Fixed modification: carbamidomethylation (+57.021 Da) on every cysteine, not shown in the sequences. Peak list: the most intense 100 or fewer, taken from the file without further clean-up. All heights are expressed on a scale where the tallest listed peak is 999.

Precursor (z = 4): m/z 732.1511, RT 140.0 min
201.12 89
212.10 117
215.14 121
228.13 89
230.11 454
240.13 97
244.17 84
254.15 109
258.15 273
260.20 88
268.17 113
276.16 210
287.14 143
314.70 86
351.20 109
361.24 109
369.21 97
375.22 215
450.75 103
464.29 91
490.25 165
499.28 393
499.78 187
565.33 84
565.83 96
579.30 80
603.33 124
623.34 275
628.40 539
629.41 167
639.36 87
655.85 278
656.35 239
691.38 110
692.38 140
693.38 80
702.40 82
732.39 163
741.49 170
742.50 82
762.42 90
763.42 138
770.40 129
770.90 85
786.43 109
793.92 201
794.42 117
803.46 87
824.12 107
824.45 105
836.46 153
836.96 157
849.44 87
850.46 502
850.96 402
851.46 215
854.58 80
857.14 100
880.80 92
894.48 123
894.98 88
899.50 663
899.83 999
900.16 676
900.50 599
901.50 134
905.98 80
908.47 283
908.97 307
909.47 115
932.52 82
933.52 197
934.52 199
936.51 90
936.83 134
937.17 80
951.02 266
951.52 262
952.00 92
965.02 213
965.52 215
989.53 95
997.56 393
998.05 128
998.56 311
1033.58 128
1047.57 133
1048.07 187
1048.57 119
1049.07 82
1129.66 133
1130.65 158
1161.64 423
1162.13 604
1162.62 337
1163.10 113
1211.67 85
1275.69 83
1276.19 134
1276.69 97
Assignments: 276.16 is y2 +EK | 375.22 is y3 +V | 490.25 is y4 +D | 603.33 is y5 +L | 702.40 is y6 +V | 803.46 is y7 +T | 450.75 is y8++ +P | 997.56 is y9 +P | 499.28 is y9++ | 899.50 is y25+++ | 230.11 is b2 +TQ | 287.14 is b3 +G | 770.40 is b15++ | 908.47 is b17++ +LY | 965.02 is b18++ +I | 258.15 is y2-H2O | 786.43 is y7-NH3 | 212.10 is b2-H2O | 228.13 is int(GAV) | 623.34 is int(PPTVLD) | 499.78 is y9++ M+1 | 770.90 is b15++ M+1 | 908.97 is b17++ M+1 | 909.47 is b17++ M+2 | 965.52 is b18++ M+1 | 998.56 is y9 M+1
Best candidate: TQGAVLIGGERDRADLYIPPTVLDVEK, near certain, 99%
Chemical formula: C129H213N35O42; Theoretical neutral mass: 2924.5607 Da; Cleavages seen: 12 of 26; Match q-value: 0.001; Source protein: Aldehyde dehydrogenase (alh-4, A0A486WWU7); Position in protein: 300-326

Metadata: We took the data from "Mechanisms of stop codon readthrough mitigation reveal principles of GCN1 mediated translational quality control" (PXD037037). Species in the dataset: Caenorhabditis elegans and Homo sapiens. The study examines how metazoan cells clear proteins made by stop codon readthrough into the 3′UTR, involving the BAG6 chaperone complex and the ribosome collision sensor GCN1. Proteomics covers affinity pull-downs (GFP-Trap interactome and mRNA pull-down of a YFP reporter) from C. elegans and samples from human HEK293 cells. Digestion enzyme: trypsin. Data were collected with HCD fragmentation on Q Exactive HF.